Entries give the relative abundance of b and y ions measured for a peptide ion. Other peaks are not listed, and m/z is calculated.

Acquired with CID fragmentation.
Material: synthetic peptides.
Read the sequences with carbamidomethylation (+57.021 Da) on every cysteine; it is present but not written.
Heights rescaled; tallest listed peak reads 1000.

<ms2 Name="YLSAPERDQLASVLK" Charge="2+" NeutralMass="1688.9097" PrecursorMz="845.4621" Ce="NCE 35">
<Mz>260.20 277.15 359.27 364.19 379.74 435.22 446.30 466.73 515.31 517.33 530.76 532.28 579.83 587.30 622.82 628.35 630.42 661.32 663.87 666.33 707.39 715.87 758.48 763.93 772.41 817.42 873.50 932.45 1029.61 1060.51 1158.65 1173.59 1244.63 1255.70 1331.66 1413.77 1430.73 1526.85 1543.81</Mz>
<rel>192 192 231 77 77 77 269 115 77 192 231 154 154 423 231 269 154 192 269 231 577 269 346 461 692 808 115 654 500 192 38 461 423 423 269 269 1000 115 692</rel>
<ion>"y2" "b2" "y3" "b3" "y7^2" "b4" "y4" "b8^2" "y9^2" "y5" "b9^2" "b5" "y10^2" "b10^2" "b11^2" "y11^2" "y6" "b6" "y12^2" "b12^2" "y13^2" "b13^2" "y7" "y14^2" "b14^2" "b7" "y8" "b8" "y9" "b9" "y10" "b10" "b11" "y11" "b12" "y13" "b13" "y14" "b14"</ion>
</ms2>

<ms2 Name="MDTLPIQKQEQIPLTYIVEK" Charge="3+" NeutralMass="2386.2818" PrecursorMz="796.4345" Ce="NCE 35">
<Mz>247.07 348.12 433.26 461.21 481.78 488.31 538.32 592.80 651.37 656.83 671.34 713.37 752.42 761.90 818.44 858.98 865.50 868.97 915.52 950.50 962.56 964.05 1007.04 1020.59 1055.56 1071.11 1075.64 1128.63 1184.60 1203.70 1312.66 1425.74</Mz>
<rel>10 70 30 80 170 10 30 50 30 220 20 560 60 10 10 30 20 10 20 10 1000 910 10 40 20 60 70 20 20 40 20 90</rel>
<ion>"b2" "b3" "y7^2" "b4" "y8^2" "y4" "y9^2" "b10^2" "y5" "b11^2" "b6" "b12^2" "y6" "b13^2" "b14^2" "y14^2" "y7" "b15^2" "y15^2" "b16^2" "y8" "y16^2" "b17^2" "y17^2" "b9" "y18^2" "y9" "y19^2" "b10" "y10" "b11" "b12"</ion>
</ms2>

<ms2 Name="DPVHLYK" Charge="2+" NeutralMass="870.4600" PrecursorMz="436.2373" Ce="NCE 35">
<Mz>147.11 213.09 310.18 312.16 330.20 378.72 423.26 449.21 560.32 562.30 659.39 725.36</Mz>
<rel>20 20 50 30 40 1000 50 20 150 40 60 50</rel>
<ion>"y1" "b2" "y2" "b3" "y5^2" "y6^2" "y3" "b4" "y4" "b5" "y5" "b6"</ion>
</ms2>

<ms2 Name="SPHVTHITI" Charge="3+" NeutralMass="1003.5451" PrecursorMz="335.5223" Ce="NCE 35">
<Mz>132.10 233.15 322.15 386.71 437.23 459.26 659.33</Mz>
<rel>80 30 20 60 1000 60 10</rel>
<ion>"y1" "y2" "b3" "b7^2" "b8^2" "y8^2" "b6"</ion>
</ms2>

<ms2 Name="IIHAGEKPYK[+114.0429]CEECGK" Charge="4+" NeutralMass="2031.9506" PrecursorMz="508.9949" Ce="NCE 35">
<Mz>227.18 364.23 375.22 417.90 423.75 428.85 435.27 471.55 493.21 533.57 557.27 602.93 621.34 622.25 640.63 642.77 749.43 782.28 799.85 835.40</Mz>
<rel>30 50 20 20 30 30 10 20 40 20 100 1000 30 40 310 70 10 20 30 20</rel>
<ion>"b2" "b3" "b7^2" "b10^3" "b8^2" "y9^3" "b4" "y10^3" "y4" "y12^3" "b13^3" "y14^3" "b6" "y5" "y15^3" "y9^2" "b7" "y6" "y12^2" "b13^2"</ion>
</ms2>

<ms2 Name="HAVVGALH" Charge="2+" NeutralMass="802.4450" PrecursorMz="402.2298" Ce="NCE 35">
<Mz>156.08 199.11 204.12 209.10 232.63 248.65 268.15 269.16 298.18 308.17 324.70 333.70 340.20 397.22 407.24 464.26 496.29 535.30 595.36 648.38 666.39</Mz>
<rel>650 50 40 530 20 30 10 120 50 270 630 30 110 200 20 90 320 170 840 1000 330</rel>
<ion>"y1" "y4^2" "b4^2" "b2" "b5^2" "y5^2" "b6^2" "y2" "y6^2" "b3" "b7^2" "y7^2" "y3" "y4" "b4" "b5" "y5" "b6" "y6" "b7" "y7"</ion>
</ms2>

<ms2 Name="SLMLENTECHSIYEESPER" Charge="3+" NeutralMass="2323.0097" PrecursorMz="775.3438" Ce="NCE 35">
<Mz>244.63 332.16 401.21 445.25 455.20 488.25 555.26 574.29 608.26 617.29 623.79 651.78 688.33 703.80 746.33 768.33 789.38 818.85 854.37 875.87 909.39 918.42 940.39 962.41 996.93 1010.93 1022.48 1062.45 1075.46 1078.45 1109.51 1215.51 1302.55 1415.63</Mz>
<rel>20 70 110 40 140 200 20 70 60 220 50 180 50 110 260 10 50 110 150 400 1000 120 580 130 670 40 20 780 20 20 20 10 20 90</rel>
<ion>"y4^2" "b3" "y3" "b4" "y7^2" "y4" "y9^2" "b5" "b10^2" "y5" "y10^2" "b11^2" "b6" "y11^2" "y6" "y12^2" "b7" "y13^2" "b14^2" "y14^2" "y7" "b8" "y15^2" "b16^2" "y16^2" "b17^2" "y8" "y17^2" "b18^2" "b9" "y9" "b10" "b11" "b12"</ion>
</ms2>

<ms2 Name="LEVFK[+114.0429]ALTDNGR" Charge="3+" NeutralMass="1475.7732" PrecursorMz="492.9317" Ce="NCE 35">
<Mz>175.12 232.14 243.13 281.63 338.17 342.20 346.18 366.21 373.69 401.73 458.27 461.21 508.79 562.26 566.31 568.30 617.83 623.33 651.84 675.34 682.35 731.41 746.38 802.45 915.53</Mz>
<rel>20 20 590 170 70 210 90 30 20 60 670 580 170 1000 30 260 890 20 20 130 140 60 40 110 60</rel>
<ion>"y1" "y2" "b2" "y5^2" "y6^2" "b3" "y3" "b5^2" "y7^2" "b6^2" "b7^2" "y4" "b8^2" "y5" "b9^2" "y9^2" "y10^2" "b10^2" "b11^2" "y6" "y11^2" "b5" "y7" "b6" "b7"</ion>
</ms2>